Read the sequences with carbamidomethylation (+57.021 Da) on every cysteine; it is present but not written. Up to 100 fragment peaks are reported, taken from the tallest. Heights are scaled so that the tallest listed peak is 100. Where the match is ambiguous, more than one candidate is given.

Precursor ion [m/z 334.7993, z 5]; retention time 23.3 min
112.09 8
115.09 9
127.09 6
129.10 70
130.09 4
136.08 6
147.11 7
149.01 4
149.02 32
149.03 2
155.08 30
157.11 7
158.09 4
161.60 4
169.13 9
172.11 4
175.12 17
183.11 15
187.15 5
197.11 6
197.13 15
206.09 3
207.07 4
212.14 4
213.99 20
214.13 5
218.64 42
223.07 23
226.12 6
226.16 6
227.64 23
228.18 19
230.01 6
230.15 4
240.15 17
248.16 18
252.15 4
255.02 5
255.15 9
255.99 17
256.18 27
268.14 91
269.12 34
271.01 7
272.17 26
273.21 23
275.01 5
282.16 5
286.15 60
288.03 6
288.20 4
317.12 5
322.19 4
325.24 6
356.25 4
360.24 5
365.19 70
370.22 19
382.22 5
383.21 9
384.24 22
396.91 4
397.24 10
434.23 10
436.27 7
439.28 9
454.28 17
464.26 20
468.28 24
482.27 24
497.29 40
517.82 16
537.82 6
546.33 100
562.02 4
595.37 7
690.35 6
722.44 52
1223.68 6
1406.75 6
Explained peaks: 175.12 y1, 272.17 y2, 497.29 y4, 722.44 y6, 468.28 y8(2+), 517.82 y9(2+), 546.33 y10(2+), 396.91 y11(3+), 286.15 b2, 383.21 b3, 482.27 b4, 157.11 y1-18, 158.09 y1-17, 255.15 y2-17, 382.22 y3-18, 537.82 y10-17(2+), 268.14 b2-18, 269.12 b2-17, 365.19 b3-18, 464.26 b4-18, 454.28 a4, 127.09 int(PG-28), 155.08 int(PG), 169.13 int(PV-28), 197.13 int(PV), 214.13 int(GR), 226.12 int(PQ), 226.16 int(PK), 370.22 int(GVGR), 439.28 int(GRPK), 112.09 R-17 immonium
Leading candidate: Q[+0.9840]RPVPGVGRPKPQPR (0.99)
Mods: deamidation on Q1
Precursor error: +3.9 ppm
Bond coverage: 10 of 14
Species: Homo sapiens
Measured neutral mass: 1668.960 Da
Residues whose order the peaks leave open: Q1-R2, G8-R9, P10-K11, P12-Q13

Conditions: The sample derives from Homo sapiens. Peptide fragmentation: HCD.